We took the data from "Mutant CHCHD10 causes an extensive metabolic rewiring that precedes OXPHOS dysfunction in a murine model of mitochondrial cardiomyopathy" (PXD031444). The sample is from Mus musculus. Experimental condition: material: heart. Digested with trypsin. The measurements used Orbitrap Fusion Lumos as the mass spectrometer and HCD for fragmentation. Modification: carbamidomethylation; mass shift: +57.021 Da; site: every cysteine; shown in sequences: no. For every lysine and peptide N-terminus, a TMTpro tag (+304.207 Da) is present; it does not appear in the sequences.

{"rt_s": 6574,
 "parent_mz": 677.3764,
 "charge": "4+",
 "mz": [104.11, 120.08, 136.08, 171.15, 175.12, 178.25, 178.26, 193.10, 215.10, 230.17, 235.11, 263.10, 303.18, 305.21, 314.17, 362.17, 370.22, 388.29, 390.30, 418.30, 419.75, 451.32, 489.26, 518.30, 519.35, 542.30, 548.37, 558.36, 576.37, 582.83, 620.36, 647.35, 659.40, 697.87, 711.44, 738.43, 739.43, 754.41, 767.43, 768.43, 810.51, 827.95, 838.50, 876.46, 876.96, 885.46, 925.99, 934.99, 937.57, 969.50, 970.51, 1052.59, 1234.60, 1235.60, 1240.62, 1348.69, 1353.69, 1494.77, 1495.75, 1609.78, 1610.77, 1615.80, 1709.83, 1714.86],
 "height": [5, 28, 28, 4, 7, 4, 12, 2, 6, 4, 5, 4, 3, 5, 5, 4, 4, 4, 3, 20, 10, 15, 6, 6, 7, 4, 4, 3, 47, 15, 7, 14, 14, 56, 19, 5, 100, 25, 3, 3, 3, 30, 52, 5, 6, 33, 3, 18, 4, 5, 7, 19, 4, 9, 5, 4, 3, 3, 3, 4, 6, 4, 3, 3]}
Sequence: ITGYVVDFLTEENKWQR
Certainty: almost certain
PTMs: only the fixed ones
Error: +3.4 ppm
Intensity explained: 79%
Cleavages seen: 15 of 16
Measured neutral mass: 2705.476 Da
Annotation: 120.08 [Imm-F] | 136.08 [Imm-Y] | 175.12 [y1] | 215.10 [VD internal] | 235.11 [DF-CO internal] | 263.10 [DF internal] | 303.18 [y2] | 305.21 [whole tag] | 314.17 [VVD internal] | 362.17 [VDF internal] | 390.30 [a1] | 418.30 [b1] | 489.26 [y3] | 518.30 [y5²⁺] | 519.35 [b2] | 548.37 [a3] | 558.36 [b3-H2O] | 576.37 [b3] | 582.83 [y6²⁺] | 647.35 [y7²⁺] | 697.87 [y8²⁺] | 711.44 [a4] | 739.43 [b4] | 754.41 [y9²⁺] | 810.51 [a5] | 827.95 [y10²⁺] | 838.50 [b5] | 876.46 [y11-H2O²⁺] | 876.96 [y11-H2O²⁺ iso1] | 885.46 [y11²⁺] | 925.99 [y12-H2O²⁺] | 934.99 [y12²⁺] | 937.57 [b6] | 1052.59 [b7]